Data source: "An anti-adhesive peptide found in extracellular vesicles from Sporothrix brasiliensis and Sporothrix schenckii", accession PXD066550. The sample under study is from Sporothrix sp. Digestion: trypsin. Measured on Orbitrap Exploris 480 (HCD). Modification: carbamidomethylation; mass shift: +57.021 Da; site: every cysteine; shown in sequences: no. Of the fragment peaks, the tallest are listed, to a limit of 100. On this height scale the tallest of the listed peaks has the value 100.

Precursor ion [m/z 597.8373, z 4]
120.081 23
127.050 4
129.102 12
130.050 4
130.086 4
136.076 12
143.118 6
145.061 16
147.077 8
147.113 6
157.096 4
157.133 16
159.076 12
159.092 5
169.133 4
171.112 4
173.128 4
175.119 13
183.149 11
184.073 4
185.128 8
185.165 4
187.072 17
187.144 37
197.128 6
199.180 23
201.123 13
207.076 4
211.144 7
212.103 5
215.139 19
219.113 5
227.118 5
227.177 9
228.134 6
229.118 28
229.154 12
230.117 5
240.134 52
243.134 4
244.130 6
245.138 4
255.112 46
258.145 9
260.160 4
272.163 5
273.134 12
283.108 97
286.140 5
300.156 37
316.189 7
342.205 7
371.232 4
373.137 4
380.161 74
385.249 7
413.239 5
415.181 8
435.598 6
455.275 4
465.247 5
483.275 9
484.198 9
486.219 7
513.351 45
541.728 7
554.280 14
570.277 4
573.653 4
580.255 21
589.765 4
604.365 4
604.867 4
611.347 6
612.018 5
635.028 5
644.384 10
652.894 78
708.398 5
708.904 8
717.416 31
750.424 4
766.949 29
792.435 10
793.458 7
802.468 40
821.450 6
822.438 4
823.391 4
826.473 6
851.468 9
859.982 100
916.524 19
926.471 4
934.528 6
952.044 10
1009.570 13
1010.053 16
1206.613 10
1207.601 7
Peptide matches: {"[Carbamyl]-TLLDAIDAVEPPKRPTDKPLR": "85%"}
PTMs: carbamylation on the N-terminus
Formula: C105H178N30O33
Theoretical neutral mass: 2387.3173 Da
Mass error: +1.2 ppm
Intensity explained: 43%
Observed mass: 2387.320 Da
Order not fixed by the main ion series: P12-R14, P15-D17, K18-L20
Peak identities: 859.982 = y15²⁺ | 652.894 = y11²⁺ | 240.134 = b2-H2O | 513.351 = y4 | 802.468 = y14²⁺ | 300.156 = int LDA | 717.416 = y12²⁺ | 766.949 = y13²⁺ | 916.524 = y16²⁺ | 145.061 = b1 | 175.119 = y1 | 952.044 = y17²⁺ | 644.384 = y11-NH3²⁺ | 483.275 = y8-NH3²⁺ | 258.145 = b2 | 851.468 = y15-NH3²⁺ | 415.181 = int DAID | 708.904 = y12-NH3²⁺ | 342.205 = int LLD | 793.458 = y14-H2O²⁺ | 821.450 = b15-H2O²⁺ | 435.598 = y11³⁺ | 611.347 = y16³⁺ | 826.473 = y7 | 413.239 = int LLDA | 286.140 = int DAV | 635.028 = y17³⁺ | 573.653 = y15³⁺ | 371.232 = b3 | 604.867 = y10²⁺+i | 604.365 = y10²⁺